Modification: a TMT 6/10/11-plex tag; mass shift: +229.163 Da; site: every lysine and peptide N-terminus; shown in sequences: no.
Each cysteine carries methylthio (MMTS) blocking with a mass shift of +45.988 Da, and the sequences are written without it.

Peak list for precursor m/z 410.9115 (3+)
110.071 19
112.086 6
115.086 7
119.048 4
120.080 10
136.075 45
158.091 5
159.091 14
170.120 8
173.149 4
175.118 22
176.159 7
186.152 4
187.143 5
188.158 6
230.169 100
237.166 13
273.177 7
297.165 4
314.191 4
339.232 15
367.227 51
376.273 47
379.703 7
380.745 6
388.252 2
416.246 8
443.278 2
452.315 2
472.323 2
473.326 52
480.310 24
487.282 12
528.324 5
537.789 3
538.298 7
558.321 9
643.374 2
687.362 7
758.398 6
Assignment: WAAQTIRR (0.85)
Modifications: only the fixed ones | Elemental formula: C52[13C]4H92N17[15N]O13 | Calculated monoisotopic mass: 1229.7196 Da | Precursor mass error: -5.6 ppm | Share of listed intensity explained: 34% | Backbone bonds with an ion: 5 of 7 | Observed mass: 1229.713 Da
Fragment ions: 112.086 -> imm. R-NH3, 158.091 -> y1-NH3, 159.091 -> imm. W, 175.118 -> y1, 230.169 -> whole tag, 273.177 -> y4++, 314.191 -> y2-NH3, 388.252 -> a1, 416.246 -> b1, 487.282 -> b2, 528.324 -> y4-NH3, 558.321 -> b3

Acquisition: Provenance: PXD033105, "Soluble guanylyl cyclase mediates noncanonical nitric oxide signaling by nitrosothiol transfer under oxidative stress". Species in the dataset: Mus musculus and Rattus norvegicus. Peptides were generated by digestion with trypsin. Measurements were performed with Q Exactive HF as the instrument.